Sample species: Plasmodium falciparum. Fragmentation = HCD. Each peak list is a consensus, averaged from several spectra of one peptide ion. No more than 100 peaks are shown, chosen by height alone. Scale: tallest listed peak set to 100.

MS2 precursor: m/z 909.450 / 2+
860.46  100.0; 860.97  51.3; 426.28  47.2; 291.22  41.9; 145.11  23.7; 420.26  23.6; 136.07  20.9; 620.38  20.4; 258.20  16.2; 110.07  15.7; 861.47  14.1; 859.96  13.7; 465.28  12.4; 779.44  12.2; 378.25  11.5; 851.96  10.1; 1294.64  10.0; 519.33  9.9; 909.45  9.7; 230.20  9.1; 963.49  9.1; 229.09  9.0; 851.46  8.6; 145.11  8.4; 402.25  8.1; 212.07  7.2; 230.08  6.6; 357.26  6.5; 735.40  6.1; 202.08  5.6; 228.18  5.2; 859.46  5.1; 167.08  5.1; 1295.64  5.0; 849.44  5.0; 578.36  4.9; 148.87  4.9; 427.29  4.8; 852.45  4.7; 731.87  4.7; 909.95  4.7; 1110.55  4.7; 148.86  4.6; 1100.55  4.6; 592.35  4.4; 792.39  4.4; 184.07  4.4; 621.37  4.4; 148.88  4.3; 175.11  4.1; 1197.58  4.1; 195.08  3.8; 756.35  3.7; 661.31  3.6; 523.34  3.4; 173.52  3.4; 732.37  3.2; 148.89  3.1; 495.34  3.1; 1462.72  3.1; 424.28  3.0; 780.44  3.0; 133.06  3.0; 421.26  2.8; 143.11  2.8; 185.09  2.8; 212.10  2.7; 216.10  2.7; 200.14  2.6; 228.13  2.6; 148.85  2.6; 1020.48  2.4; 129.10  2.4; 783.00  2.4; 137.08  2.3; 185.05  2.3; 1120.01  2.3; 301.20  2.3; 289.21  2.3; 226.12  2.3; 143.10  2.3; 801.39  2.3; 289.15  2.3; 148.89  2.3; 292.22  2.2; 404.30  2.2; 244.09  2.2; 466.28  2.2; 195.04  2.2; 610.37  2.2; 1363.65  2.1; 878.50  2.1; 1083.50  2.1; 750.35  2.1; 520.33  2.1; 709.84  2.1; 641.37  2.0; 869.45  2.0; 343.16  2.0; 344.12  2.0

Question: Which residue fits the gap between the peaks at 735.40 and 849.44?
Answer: It works out to 114.04, which fits asparagine (N) (residue mass 114.04).

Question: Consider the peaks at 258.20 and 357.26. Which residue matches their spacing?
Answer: The gap comes to 99.06. The residue that fits is valine (V), residue mass 99.07.

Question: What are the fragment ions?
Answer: y1 = 291.22, y2 = 420.26, y3 = 519.33, y4 = 620.38, y5 = 735.40, y6 = 849.44, y7 = 963.49, y10 = 1294.64, b1 = 258.20, b2 = 357.26, b8 = 1083.50, y2-18 = 402.25, y12-98^2 = 731.87, b3-98 = 426.28, b4-98 = 523.34, b5-98 = 610.37, b9-98 = 1100.55, a1 = 230.20, p-98^2 = 860.46, p^2 = 909.45, int. PS-18 = 167.08, int. PS = 185.09, int. ND-28 = 202.08, int. NN = 229.09, int. ND = 230.08, int. NND = 344.12, cleaved tag = 145.11, y1+i = 292.22, y2+i = 421.26, b3-98+i = 427.29, y3+i = 520.33, y4+i = 621.37, y12-98^2+i = 732.37, p-98^2+i = 860.97, p-98^2+2i = 861.47, p^2+i = 909.95, y10+i = 1295.64

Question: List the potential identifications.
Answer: [+144.1021]-IVS[+79.9663]PSFNNDTVEK[+144.1021], probability 0.99